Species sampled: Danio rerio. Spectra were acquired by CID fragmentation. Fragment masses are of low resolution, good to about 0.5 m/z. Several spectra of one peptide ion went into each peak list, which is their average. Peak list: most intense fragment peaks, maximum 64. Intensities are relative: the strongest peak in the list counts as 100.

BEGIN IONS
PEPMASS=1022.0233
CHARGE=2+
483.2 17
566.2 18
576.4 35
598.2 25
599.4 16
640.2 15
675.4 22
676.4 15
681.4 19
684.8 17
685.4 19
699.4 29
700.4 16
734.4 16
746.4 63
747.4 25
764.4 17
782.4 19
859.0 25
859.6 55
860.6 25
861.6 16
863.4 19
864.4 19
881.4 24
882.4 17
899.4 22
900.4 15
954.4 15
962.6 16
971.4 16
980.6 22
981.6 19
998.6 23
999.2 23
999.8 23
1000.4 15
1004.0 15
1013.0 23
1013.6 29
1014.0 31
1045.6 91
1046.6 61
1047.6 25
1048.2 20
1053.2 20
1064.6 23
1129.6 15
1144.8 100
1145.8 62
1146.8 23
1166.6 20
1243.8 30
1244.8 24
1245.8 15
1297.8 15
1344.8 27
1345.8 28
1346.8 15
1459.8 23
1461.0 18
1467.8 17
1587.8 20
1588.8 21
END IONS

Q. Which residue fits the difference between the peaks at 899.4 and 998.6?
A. The spacing of 99.2 matches valine (V), whose residue mass is 99.1.

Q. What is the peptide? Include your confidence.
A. {"TPEQGADTVVWLAVSEAAAK": "high, 99%"}

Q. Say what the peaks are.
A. y6 (576.4), y7 (675.4), y8 (746.4), y9 (859.6), y10 (1045.6), y11 (1144.8), y12 (1243.8), y13 (1344.8), y14 (1459.8), y16 (1587.8), b7 (699.4), b9 (899.4), b10 (998.6), b12 (1297.8), b14 (1467.8), b7-H2O (681.4), b8-H2O (782.4), b9-H2O (881.4), b10-H2O (980.6), b11-H2O (1166.6), prec-H2O++ (1013.0), prec-NH3++ (1014.0), b7 isotope (700.4), y8 isotope (747.4), y9 isotope (860.6), b9 isotope (900.4), y10 isotope (1046.6), y11 isotope (1145.8), y12 isotope (1244.8), y13 isotope (1345.8), y14 isotope (1461.0), y16 isotope (1588.8)

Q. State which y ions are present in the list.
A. y6, y7, y8, y9, y10, y11, y12, y13, y14 and y16.

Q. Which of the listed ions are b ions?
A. b7, b9, b10, b12 and b14.